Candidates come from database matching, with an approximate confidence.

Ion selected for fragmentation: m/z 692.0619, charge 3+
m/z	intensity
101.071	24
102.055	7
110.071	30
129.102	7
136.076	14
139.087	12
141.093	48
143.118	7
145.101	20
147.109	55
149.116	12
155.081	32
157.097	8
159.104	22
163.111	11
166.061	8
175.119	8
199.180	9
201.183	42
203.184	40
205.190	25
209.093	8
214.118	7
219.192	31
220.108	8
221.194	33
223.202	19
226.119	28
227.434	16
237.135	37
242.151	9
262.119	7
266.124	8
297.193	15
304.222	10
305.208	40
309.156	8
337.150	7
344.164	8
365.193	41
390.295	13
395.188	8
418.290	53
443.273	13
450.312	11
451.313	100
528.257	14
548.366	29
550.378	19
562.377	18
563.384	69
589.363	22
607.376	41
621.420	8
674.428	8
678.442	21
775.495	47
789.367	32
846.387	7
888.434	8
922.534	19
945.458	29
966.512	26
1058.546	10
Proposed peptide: VHQYFNVGLIQPGAVK[+304.2054], 99%
PTMs: an iTRAQ 8-plex tag on K16; Molecular formula: C90[13C]7H152N25[15N]O24; Monoisotopic mass: 2073.1678 Da; Explained intensity: 34%; Bond coverage: 12 of 15; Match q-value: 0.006; Neutral mass: 2073.164 Da; Order taken from the database: V1-H2, F5-N6, I10-Q11
Assignments: 101.071 [immonium Q], 110.071 [immonium H], 136.076 [immonium Y], 226.119 [internal PGA], 237.135 [b2], 365.193 [b3], 395.188 [b6^2], 451.313 [y1], 528.257 [b4], 550.378 [y2], 621.420 [y3], 678.442 [y4], 775.495 [y5], 789.367 [b6], 888.434 [b7], 945.458 [b8], 1058.546 [b9]

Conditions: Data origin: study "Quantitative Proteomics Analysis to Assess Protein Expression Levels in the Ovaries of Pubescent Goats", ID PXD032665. The sample was taken from Capra hircus. The sample: strain: Anhui white goat; material: ovary; itraq mix: prepubertal and pubertal ovaries. Protein digestion was performed with trypsin. Recorded on Q Exactive HF.